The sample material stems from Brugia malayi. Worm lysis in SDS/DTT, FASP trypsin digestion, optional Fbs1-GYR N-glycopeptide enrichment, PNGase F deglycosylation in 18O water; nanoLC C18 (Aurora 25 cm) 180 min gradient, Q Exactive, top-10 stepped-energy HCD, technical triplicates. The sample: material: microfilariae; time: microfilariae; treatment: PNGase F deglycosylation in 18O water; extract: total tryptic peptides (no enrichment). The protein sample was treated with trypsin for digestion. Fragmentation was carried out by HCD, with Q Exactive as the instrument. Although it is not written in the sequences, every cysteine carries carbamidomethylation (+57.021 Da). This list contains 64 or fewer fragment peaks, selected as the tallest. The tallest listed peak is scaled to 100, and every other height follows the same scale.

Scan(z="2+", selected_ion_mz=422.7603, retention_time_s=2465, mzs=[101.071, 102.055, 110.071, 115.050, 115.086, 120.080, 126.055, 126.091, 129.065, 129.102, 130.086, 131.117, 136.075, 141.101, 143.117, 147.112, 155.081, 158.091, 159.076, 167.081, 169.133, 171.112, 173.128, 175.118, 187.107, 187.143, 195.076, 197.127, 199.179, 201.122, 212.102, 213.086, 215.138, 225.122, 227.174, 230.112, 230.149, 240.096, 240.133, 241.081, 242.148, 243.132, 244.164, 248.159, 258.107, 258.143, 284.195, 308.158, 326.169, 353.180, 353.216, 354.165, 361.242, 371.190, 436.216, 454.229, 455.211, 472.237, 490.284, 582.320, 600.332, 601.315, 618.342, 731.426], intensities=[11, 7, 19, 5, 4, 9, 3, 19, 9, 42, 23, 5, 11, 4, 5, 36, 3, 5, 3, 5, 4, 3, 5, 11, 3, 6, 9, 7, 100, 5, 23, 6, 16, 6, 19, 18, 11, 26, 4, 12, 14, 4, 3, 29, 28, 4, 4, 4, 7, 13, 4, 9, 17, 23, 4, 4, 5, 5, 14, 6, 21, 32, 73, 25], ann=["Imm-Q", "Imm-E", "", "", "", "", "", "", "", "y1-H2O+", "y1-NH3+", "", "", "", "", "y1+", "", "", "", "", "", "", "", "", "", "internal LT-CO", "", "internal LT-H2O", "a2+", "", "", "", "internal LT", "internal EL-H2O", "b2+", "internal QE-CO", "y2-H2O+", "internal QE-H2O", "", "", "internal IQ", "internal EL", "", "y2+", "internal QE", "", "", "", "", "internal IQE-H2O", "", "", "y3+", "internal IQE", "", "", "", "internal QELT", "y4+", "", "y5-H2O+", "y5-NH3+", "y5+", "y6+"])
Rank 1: LIQELTK - near certain, 98%
Mods: none
Precursor mass error: -0.6 ppm
Bond coverage: 6 of 6
Measured neutral mass: 843.506 Da